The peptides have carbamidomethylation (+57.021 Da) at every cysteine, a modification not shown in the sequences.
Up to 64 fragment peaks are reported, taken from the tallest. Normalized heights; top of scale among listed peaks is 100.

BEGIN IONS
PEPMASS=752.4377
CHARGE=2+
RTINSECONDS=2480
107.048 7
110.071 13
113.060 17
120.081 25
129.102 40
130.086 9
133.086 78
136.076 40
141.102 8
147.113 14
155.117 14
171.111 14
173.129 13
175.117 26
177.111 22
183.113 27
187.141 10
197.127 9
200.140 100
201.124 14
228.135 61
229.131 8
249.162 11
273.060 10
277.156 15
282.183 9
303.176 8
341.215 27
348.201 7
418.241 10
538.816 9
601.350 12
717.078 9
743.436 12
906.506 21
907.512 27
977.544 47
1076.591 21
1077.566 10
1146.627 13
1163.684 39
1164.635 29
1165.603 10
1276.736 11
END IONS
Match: NLLSVAYKNVVGAR
Confidence: 85%
Close rivals: none found
Calculated monoisotopic mass: 1502.8569 Da | Error: +2.6 ppm | Cleavages seen: 7 of 13 | Observed mass: 1502.861 Da | Order not shown by the fragments: N1-L2, Y7-V11, G12-A13
Annotated peaks: {"y1": 175.117, "y3": 303.176, "y8": 906.506, "y9": 977.544, "y10(2+)": 538.816, "y12": 1276.736, "b2": 228.135, "b3": 341.215, "b11(2+)": 601.350, "y2-NH3": 229.131, "y11-NH3": 1146.627, "a2": 200.140, "precursor-H2O(2+)": 743.436, "VA internal": 171.111, "LS-CO internal": 173.129, "LS-H2O internal": 183.113, "LS internal": 201.124, "immonium Y": 136.076}

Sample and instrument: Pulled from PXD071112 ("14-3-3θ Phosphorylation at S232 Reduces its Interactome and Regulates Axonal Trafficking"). The sample derives from Mus musculus. Cortex lysed in 0.5% NP-40 buffer, anti-14-3-3θ immunoprecipitation on Dynabeads, SDS-PAGE lane cut into three molecular mass fractions, in-gel trypsin digestion, nanoLC-MS/MS on an Orbitrap Velos Pro, SEQUEST search. The enzyme used for digestion was trypsin. Data were collected with HCD fragmentation on LTQ Orbitrap Velos.